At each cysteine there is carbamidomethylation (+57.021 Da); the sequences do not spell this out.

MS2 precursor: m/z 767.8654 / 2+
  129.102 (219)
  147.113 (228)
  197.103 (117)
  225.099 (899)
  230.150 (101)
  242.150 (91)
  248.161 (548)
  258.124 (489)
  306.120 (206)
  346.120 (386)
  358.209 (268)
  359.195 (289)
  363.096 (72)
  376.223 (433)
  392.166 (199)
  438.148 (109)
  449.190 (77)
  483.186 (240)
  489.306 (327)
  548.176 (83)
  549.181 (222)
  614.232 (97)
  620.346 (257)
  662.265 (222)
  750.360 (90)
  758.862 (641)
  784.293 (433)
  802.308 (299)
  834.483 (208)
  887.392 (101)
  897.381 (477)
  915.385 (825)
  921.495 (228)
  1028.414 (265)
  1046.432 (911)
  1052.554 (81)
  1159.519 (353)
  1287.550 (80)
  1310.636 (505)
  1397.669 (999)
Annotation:
147.113 → y1 +K
248.161 → y2 +T
376.223 → y3 +Q
489.306 → y4 +L
620.346 → y5 +M
834.483 → y7 +TI
1052.554 → y9 +MS
1310.636 → y11 +EE
1397.669 → y12 +S
225.099 → b2 +HS
483.186 → b4 +EE
614.232 → b5 +M
802.308 → b7 +ST
915.385 → b8 +I
1046.432 → b9 +M
1159.519 → b10 +L
129.102 → y1-H2O
230.150 → y2-H2O
358.209 → y3-H2O
359.195 → y3-NH3
784.293 → b7-H2O
897.381 → b8-H2O
449.190 → b8-H2O++
1028.414 → b9-H2O
197.103 → a2
887.392 → a8
758.862 → precursor-H2O++
242.150 → internal LQ
Proposed sequence: HSEEMSTIMLQTK 0.99
Modifications: none | Molecular formula: C63H107N17O23S2 | Calculated monoisotopic mass: 1533.7167 Da | Precursor mass error: -0.3 ppm | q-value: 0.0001 | Protein: Protein lava lamp-like (LOC113508037, A0A7E5X0V2) | Order taken from the database: none

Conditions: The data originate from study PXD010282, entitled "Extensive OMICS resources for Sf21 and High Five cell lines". The study's record names Spodoptera frugiperda and Trichoplusia ni. Enzyme: trypsin. Fragments with a clear isotope pattern were recalculated as singly charged ions.